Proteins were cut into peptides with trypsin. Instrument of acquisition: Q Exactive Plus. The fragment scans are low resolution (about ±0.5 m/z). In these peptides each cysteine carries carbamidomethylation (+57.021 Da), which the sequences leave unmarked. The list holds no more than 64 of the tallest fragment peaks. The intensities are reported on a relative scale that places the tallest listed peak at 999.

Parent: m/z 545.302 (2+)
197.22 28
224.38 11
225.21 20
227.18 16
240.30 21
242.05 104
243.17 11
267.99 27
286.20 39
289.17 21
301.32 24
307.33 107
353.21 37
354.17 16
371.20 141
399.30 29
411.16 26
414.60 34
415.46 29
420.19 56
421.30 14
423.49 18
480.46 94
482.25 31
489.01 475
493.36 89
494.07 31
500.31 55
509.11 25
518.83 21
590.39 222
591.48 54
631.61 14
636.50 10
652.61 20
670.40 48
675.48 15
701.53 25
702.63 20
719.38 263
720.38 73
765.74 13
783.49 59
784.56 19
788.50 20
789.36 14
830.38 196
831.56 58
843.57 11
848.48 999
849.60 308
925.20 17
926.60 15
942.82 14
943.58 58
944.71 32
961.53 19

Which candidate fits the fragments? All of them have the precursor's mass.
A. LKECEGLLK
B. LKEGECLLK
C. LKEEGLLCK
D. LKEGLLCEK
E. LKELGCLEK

LKEEGLLCK, listed as C. Matched b and y ions by option: 8 for A, 8 for B, 12 for C, 6 for D and 7 for E.

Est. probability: 0.99
Matched peaks: 848.48 y7, 489.01 y8^2, 849.60 y7 13C, 719.38 y6, 590.39 y5, 830.38 y7-H2O, 371.20 b3, 307.33 y2, 720.38 y6 13C, 783.49 b7, 831.56 y7-H2O 13C, 943.58 b8, 420.19 y3, 500.31 b4, 591.48 y5 13C, 670.40 b6, 353.21 b3-H2O, 944.71 b8 13C, 482.25 b4-H2O, 701.53 y6-H2O, 289.17 y2-H2O, 784.56 b7 13C, 421.30 y3 13C